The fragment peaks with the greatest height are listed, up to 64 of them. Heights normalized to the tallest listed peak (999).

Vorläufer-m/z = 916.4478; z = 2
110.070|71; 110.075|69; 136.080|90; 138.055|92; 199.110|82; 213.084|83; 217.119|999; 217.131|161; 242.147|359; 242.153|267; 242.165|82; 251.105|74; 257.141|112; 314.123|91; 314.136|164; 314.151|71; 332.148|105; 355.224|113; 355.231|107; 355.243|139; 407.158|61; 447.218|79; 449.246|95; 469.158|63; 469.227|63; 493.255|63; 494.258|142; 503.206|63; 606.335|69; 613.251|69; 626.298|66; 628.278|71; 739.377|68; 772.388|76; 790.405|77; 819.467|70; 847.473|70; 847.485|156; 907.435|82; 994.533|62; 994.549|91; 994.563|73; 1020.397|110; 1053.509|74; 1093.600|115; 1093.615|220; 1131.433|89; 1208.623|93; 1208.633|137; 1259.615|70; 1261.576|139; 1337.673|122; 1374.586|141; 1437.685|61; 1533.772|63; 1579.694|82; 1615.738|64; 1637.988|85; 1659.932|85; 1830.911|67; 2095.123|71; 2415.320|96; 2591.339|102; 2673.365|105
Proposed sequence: IQLIQNHFVDEYDPT
Probability correct: 0.99
Mods: none
Chemical formula: C83H122N20O27
Theoretical neutral mass: 1830.8788 Da
Error: +1.2 ppm
Intensity explained: 37%
Bond coverage: 9 of 14
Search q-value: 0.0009
Neutral mass: 1830.881 Da
Residues whose order the peaks leave open: I1-Q2, I4-H7, P14-T15
Marked peaks: Imm-H (110.070) | y2-H2O (199.110) | y2 (217.119) | b2 (242.147) | y3-H2O (314.136) | y3 (332.148) | b3 (355.231) | b7 (847.473) | prec-H2O^2 (907.435) | b8 (994.549) | b9 (1093.615) | b10 (1208.633) | b11 (1337.673) | b13 (1615.738)

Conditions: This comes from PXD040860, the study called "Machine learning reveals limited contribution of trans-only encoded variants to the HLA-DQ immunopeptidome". Sampled organism(s): Homo sapiens. These are peptides measured without any protease digest. Which instrument? TripleTOF 5600.